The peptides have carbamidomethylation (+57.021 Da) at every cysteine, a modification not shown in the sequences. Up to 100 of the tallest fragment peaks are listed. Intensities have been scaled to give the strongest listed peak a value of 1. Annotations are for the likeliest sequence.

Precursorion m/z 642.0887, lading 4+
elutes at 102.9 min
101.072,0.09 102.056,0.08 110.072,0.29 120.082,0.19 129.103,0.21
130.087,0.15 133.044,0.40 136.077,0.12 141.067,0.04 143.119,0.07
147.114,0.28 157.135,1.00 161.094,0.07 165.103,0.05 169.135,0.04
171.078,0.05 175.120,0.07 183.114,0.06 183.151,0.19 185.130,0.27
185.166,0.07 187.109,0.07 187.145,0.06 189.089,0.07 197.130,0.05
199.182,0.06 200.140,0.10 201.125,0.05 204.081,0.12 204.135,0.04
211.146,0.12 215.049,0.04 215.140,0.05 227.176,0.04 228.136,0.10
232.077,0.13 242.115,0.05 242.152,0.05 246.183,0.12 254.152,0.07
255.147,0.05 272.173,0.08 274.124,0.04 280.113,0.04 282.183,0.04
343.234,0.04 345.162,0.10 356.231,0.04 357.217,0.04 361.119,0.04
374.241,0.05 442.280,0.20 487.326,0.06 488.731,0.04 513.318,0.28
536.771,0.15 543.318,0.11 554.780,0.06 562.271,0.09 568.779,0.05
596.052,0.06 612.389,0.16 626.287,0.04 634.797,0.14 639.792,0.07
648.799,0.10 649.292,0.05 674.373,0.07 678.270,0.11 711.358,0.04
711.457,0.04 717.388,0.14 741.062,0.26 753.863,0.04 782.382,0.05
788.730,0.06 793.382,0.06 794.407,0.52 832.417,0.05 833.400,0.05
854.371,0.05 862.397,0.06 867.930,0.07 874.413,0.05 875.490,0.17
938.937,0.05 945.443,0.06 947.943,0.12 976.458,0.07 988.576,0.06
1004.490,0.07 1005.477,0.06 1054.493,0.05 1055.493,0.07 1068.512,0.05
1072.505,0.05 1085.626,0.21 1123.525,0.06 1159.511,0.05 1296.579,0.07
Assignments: y1+ +K (147.114) | y2+ +V (246.183) | y3+ +Q (374.241) | y4+ +I (487.326) | y8+ (875.490) | y9+ +L (988.576) | y10+ +P (1085.626) | y10++ (543.318) | y18+++ (674.373) | y19+++ +E (717.388) | y20+++ +A (741.062) | y21+++ +C (794.407) | b2+ +AL (185.130) | b3+ +C (345.162) | y1-H2O+ (129.103) | y1-NH3+ (130.087) | y3-H2O+ (356.231) | y3-NH3+ (357.217) | a2+ (157.135) | int. CAE (361.119) | immonium Q (101.072) | immonium E (102.056) | immonium H (110.072) | immonium C(cam) (133.044)
Candidate: ALCAEADRLQQSHPLSATQ(deam)IQVK (prob. 98%)
Modifications: deamidation on Q19 | Formula: C108H181N33O37S | Mass error: +9.3 ppm | Matched intensity: 46% | Taxon: Homo sapiens | Order not shown by the fragments: A1-L2, A6-H13, S16-Q19

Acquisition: The sample was prepared from Homo sapiens. Conditions of this sample: method: Q Exactive, LC-MS/MS. Proteins were digested with trypsin. Precursors were fragmented using HCD.